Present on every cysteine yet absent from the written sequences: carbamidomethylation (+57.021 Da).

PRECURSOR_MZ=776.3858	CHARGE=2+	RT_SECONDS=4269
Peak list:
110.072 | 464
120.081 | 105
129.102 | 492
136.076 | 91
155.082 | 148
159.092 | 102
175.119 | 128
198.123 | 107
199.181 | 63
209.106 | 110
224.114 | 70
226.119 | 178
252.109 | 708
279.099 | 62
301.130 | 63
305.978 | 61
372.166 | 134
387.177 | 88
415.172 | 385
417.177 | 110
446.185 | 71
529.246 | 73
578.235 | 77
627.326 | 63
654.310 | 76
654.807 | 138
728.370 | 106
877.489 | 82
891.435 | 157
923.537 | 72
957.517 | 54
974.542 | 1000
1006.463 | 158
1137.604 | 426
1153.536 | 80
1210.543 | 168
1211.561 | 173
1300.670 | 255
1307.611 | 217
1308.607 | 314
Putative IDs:
1. (carb)-AHYYPGASNFIIR 0.35
2. anything else 0.65
Neutral mass: 1550.757 Da
Matched peaks: 175.119 y1 | 877.489 y8 | 974.542 y9 | 1137.604 y10 | 1300.670 y11 | 252.109 b2 | 415.172 b3 | 578.235 b4 | 957.517 y9-NH3 | 224.114 a2 | 387.177 a3 | 155.082 PG internal | 226.119 PGA internal | 301.130 HY internal | 110.072 Imm-H | 120.081 Imm-F | 136.076 Imm-Y

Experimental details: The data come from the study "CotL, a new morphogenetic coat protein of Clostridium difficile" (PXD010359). Sampled organism(s): Clostridioides difficile 630. Experimental condition: strain: 630; material: spores; extract: total spore proteins, urea 8 M. Proteins were subjected to digestion with trypsin. Instrument and fragmentation method: Q Exactive HF, HCD.